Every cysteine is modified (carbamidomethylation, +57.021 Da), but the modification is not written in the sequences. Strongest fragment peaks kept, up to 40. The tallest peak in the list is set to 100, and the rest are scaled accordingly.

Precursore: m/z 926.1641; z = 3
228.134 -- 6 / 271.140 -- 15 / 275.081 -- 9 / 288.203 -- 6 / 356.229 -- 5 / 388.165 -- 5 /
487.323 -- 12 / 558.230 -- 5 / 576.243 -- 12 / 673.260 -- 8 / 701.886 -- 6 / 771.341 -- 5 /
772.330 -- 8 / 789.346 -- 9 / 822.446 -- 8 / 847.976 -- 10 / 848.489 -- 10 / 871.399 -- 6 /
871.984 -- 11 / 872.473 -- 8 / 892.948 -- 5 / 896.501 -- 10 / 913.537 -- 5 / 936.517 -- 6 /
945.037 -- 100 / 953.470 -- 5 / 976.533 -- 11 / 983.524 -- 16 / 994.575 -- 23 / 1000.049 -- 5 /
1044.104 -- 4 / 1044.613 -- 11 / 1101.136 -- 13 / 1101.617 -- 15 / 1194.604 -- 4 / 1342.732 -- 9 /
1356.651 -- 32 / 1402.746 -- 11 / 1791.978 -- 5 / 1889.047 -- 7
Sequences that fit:
#1 TSCNLNVVPPHVEFLRPLTDLQVK (high, 90%)
Elemental formula: C124H202N34O36S | Mass error: -1.3 ppm | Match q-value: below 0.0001 | Source protein: Titin (Ttn, A2ASS6) | Protein positions: 14152-14175 | Protein's organism: Mus musculus | Measured neutral mass: 2775.470 Da | Residues the ladder does not order: T1-L5, H11-R16, P17-D20, L21-K24
Fragment annotation: 487.323 (y4), 913.537 (y8), 847.976 (y14^2), 1791.978 (y15), 896.501 (y15^2), 1889.047 (y16), 945.037 (y16^2), 994.575 (y17^2), 1044.104 (y18^2), 1101.136 (y19^2), 576.243 (b5), 789.346 (b7), 356.229 (y3-H2O), 936.517 (y16-NH3^2), 558.230 (b5-H2O), 673.260 (b6-NH3), 771.341 (b7-H2O), 772.330 (b7-NH3), 871.399 (b8-NH3), 228.134 (int. NL), 275.081 (int. CN), 388.165 (int. CNL), 1044.613 (y18^2 iso1)

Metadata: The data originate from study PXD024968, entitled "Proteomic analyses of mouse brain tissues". Taxon: Mus musculus. Enzyme: trypsin. Peptides were fragmented with HCD and the spectra were recorded on Q Exactive HF.